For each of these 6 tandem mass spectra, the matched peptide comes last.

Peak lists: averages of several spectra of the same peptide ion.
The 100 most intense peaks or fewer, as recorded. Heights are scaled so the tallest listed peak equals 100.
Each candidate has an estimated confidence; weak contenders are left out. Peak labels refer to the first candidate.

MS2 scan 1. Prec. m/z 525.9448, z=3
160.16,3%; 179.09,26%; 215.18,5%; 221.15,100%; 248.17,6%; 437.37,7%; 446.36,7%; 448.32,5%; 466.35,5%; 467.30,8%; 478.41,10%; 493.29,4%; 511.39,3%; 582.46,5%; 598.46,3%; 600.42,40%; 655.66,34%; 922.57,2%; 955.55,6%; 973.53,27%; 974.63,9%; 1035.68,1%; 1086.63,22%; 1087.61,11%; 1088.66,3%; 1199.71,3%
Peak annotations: 248.17 -> y2 +TK, 973.53 -> y8, 1086.63 -> y9 +L, 1199.71 -> y10 +L, 446.36 -> y4-NH3, 582.46 -> y5-H2O, 955.55 -> y8-H2O, 478.41 -> y8-H2O++, 221.15 -> a2, 600.42 -> y5 or y10++, 655.66 -> y11-H2O++ or b11-H2O++, 974.63 -> y8 iso1, 1087.61 -> y9 iso1
ID: TFQLLEMIHQSTK (90%)
Mods: none; Bonds covered: 4 of 12

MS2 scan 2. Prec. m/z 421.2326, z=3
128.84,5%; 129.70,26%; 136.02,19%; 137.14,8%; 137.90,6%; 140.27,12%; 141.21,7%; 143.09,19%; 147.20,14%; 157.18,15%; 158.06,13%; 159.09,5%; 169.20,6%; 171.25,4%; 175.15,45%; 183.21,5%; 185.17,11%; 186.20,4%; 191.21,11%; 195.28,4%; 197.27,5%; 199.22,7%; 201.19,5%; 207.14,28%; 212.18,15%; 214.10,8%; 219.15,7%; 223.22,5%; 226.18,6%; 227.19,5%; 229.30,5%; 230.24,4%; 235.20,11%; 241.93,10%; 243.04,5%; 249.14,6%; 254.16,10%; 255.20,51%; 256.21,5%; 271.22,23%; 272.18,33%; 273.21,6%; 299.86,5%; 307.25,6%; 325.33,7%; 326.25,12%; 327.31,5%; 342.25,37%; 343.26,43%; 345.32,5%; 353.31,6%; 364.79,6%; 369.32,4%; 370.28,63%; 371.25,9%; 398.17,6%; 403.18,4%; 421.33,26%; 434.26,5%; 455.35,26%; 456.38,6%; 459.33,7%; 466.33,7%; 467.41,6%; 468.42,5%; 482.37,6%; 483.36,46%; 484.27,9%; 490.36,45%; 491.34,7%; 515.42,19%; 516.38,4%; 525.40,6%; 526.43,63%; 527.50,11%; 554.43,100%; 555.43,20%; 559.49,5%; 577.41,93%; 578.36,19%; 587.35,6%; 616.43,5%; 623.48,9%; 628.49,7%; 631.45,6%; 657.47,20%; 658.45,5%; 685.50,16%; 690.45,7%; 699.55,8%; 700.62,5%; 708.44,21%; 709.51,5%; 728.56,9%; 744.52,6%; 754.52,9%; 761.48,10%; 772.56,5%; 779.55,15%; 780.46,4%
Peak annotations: 175.15 -> y1 +R, 272.18 -> y2 +P, 343.26 -> y3 +A, 490.36 -> y4 +F, 577.41 -> y5 +S, 708.44 -> y6 +M, 779.55 -> y7 +A, 271.22 -> b2 +RN, 370.28 -> b3 +V, 483.36 -> b4 +L, 554.43 -> b5 +A, 685.50 -> b6 +M, 772.56 -> b7 +S, 157.18 -> y1-H2O, 255.20 -> y2-NH3, 326.25 -> y3-NH3, 761.48 -> y7-H2O, 466.33 -> b4-NH3, 342.25 -> a3, 455.35 -> a4, 254.16 -> b2-NH3 or y2-H2O, 371.25 -> b3 iso1, 484.27 -> b4 iso1, 491.34 -> y4 iso1, 555.43 -> b5 iso1, 578.36 -> y5 iso1, 709.51 -> y6 iso1, 780.46 -> y7 iso1
ID: RNVLAMSFAPR (99%)
Mods: none; Bonds covered: 9 of 10

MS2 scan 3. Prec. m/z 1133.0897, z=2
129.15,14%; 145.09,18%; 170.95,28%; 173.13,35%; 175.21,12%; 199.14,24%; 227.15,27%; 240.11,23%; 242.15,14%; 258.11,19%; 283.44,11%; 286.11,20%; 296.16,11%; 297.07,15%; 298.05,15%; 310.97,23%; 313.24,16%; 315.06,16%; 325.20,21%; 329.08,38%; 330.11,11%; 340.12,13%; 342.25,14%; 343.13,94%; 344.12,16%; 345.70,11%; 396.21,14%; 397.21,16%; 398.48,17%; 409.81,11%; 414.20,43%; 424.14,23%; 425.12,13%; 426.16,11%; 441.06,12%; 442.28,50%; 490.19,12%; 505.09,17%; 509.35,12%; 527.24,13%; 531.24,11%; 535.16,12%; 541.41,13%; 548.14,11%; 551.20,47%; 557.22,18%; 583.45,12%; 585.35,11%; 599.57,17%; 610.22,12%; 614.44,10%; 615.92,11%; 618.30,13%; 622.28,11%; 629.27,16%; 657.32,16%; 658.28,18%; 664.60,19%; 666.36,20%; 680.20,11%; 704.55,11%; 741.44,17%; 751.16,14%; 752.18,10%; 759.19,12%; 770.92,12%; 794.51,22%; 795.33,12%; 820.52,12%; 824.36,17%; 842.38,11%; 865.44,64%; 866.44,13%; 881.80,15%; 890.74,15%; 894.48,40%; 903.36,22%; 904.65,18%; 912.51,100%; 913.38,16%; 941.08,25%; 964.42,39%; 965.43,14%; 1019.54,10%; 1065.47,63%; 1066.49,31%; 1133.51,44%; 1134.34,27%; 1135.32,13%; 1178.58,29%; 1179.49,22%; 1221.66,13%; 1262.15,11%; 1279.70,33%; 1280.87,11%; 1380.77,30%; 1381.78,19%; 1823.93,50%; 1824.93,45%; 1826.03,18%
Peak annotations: 175.21 -> y1 +R, 551.20 -> y4 +QTF, 666.36 -> y5 +D, 794.51 -> y6 +Q, 865.44 -> y7 +A, 964.42 -> y8 +V, 1065.47 -> y9 +T, 1178.58 -> y10 +L, 1279.70 -> y11 +T, 1380.77 -> y12 +T, 741.44 -> y13++ +T, 1823.93 -> y17, 912.51 -> y17++, 173.13 -> b2 +TA, 286.11 -> b3 +L, 343.13 -> b4 +G, 442.28 -> b5 +V, 325.20 -> b4-H2O, 622.28 -> b7-H2O, 145.09 -> a2, 258.11 -> a3, 414.20 -> a5, 795.33 -> y6 iso1, 866.44 -> y7 iso1, 965.43 -> y8 iso1, 1066.49 -> y9 iso1, 1179.49 -> y10 iso1, 1280.87 -> y11 iso1, 1381.78 -> y12 iso1, 1824.93 -> y17 iso1
ID: TALGVPTGSTTTLTVAQDQTFR (99%)
Mods: none; Bonds covered: 15 of 21

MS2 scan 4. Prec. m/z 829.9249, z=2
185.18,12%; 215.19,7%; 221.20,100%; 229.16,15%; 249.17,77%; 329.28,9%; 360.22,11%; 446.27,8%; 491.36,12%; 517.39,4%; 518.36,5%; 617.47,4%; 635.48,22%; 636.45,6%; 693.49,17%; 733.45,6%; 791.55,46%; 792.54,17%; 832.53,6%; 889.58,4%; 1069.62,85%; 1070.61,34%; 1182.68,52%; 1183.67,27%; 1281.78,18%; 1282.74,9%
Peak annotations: 635.48 -> y7, 791.55 -> y9 +VG, 1069.62 -> y11 +YD, 1182.68 -> y12 +L, 1281.78 -> y13 +V, 249.17 -> b2 +TF, 617.47 -> y7-H2O, 889.58 -> y10-NH3, 360.22 -> b3-H2O, 221.20 -> a2, 636.45 -> y7 iso1, 792.54 -> y9 iso1, 1070.61 -> y11 iso1, 1183.67 -> y12 iso1, 1282.74 -> y13 iso1
ID: TFEVLYDVGGGAVGFK (90%)
Mods: none; Bonds covered: 6 of 15

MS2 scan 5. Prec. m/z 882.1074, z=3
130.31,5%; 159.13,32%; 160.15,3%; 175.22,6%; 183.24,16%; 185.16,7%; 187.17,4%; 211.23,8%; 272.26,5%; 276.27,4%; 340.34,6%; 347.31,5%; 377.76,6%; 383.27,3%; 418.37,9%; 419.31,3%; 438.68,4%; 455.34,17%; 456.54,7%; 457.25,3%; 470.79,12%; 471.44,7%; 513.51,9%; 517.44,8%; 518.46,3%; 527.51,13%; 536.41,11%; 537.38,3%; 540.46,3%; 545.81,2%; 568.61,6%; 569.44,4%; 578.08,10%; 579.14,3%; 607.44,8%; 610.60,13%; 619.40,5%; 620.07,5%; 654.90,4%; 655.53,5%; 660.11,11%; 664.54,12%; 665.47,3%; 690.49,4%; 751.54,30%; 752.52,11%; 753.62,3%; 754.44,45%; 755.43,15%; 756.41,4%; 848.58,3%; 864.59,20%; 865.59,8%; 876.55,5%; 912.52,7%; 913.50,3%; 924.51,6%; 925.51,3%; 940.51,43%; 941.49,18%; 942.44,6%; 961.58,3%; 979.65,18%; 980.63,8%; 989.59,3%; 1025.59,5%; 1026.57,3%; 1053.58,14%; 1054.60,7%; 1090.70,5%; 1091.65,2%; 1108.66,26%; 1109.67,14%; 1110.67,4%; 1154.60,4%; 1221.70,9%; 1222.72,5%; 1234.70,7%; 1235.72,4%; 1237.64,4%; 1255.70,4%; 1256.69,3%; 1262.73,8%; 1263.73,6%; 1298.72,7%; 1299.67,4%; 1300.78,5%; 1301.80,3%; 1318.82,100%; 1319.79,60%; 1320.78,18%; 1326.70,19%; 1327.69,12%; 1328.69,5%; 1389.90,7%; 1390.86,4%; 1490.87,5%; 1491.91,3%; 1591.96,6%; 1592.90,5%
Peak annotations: 175.22 -> y1 +R, 276.27 -> y2 +T, 347.31 -> y3 +A, 418.37 -> y4 +A, 517.44 -> y5 +V, 664.54 -> y6 +F, 751.54 -> y7 +S, 864.59 -> y8 +I, 979.65 -> y9 +D, 1108.66 -> y10 +E, 1221.70 -> y11 +I, 1318.82 -> y12 +P, 660.11 -> y12++, 1389.90 -> y13 +A, 1490.87 -> y14 +T, 1591.96 -> y15 +T, 211.23 -> b3++ +RYT, 536.41 -> b4 +D, 607.44 -> b5 +A, 754.44 -> b6 +M[Oxidation], 377.76 -> b6++, 940.51 -> b7 +W, 470.79 -> b7++, 1053.58 -> b8 +I, 527.51 -> b8++, 1154.60 -> b9 +T, 578.08 -> b9++, 1255.70 -> b10 +T, 1326.70 -> b11 +A, 961.58 -> y9-H2O, 1090.70 -> y10-H2O, 1300.78 -> y12-H2O, 1237.64 -> b10-H2O, 912.52 -> a7, 1025.59 -> a8, 159.13 -> imm(W), 419.31 -> y4 iso1, 518.46 -> y5 iso1, 537.38 -> b4 iso1, 665.47 -> y6 iso1, 752.52 -> y7 iso1, 755.43 -> b6 iso1, 865.59 -> y8 iso1, 941.49 -> b7 iso1, 980.63 -> y9 iso1, 1054.60 -> b8 iso1, 1109.67 -> y10 iso1, 1222.72 -> y11 iso1, 1256.69 -> b10 iso1, 1319.79 -> y12 iso1, 1327.69 -> b11 iso1, 1390.86 -> y13 iso1, 1491.91 -> y14 iso1, 1592.90 -> y15 iso1
ID: RYTDAM[Oxidation]WITTAPIEDISFVAATR (99%)
Mods: oxidation on M6; Bonds covered: 20 of 22

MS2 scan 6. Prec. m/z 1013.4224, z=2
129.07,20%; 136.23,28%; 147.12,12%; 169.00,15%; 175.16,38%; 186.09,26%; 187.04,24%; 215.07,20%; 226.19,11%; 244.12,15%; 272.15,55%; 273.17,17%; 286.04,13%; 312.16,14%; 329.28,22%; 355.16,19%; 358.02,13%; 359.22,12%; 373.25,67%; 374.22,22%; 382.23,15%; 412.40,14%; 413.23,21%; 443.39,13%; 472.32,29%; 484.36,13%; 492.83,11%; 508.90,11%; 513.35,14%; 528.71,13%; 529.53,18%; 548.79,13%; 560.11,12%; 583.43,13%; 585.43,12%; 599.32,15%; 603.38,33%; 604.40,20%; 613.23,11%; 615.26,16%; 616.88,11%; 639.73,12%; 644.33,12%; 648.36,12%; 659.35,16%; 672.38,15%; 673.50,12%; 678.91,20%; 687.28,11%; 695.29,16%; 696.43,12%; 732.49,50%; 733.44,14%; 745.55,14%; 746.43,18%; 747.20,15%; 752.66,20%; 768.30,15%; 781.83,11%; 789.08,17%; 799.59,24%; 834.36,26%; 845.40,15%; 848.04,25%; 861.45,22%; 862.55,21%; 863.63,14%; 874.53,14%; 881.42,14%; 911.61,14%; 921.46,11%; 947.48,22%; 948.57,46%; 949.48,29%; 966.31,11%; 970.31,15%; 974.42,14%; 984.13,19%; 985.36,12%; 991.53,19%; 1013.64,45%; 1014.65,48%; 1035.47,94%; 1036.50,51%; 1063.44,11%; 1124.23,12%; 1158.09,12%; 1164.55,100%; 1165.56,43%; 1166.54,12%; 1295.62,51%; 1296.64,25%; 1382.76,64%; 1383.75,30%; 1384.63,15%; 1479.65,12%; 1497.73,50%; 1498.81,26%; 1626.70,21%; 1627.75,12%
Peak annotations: 175.16 -> y1 +R, 272.15 -> y2 +P, 373.25 -> y3 +T, 472.32 -> y4 +V, 603.38 -> y5 +M, 732.49 -> y6 +E, 861.45 -> y7 +E, 948.57 -> y8 +S, 1035.47 -> y9 +S, 1164.55 -> y10 +E, 1295.62 -> y11 +M, 648.36 -> y11++, 1382.76 -> y12 +S, 1497.73 -> y13 +D, 1626.70 -> y14 +E, 215.07 -> b2 +VD, 286.04 -> b3 +A, 644.33 -> b6 +NED, 991.53 -> b9 +SME, 355.16 -> y3-H2O, 585.43 -> y5-H2O, 1479.65 -> y13-H2O, 382.23 -> b4-H2O, 845.40 -> b8-NH3, 974.42 -> b9-NH3, 834.36 -> a8, 374.22 -> y3 iso1, 733.44 -> y6 iso1, 949.48 -> y8 iso1, 1036.50 -> y9 iso1, 1296.64 -> y11 iso1, 1383.75 -> y12 iso1, 1498.81 -> y13 iso1, 1627.75 -> y14 iso1
ID: VDANEDSMESSEEMVTPR (99%)
Mods: none; Bonds covered: 16 of 17

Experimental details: The sample was taken from Zea mays. MS/MS fragmentation: HCD. The fragment scans are low resolution (about ±0.5 m/z).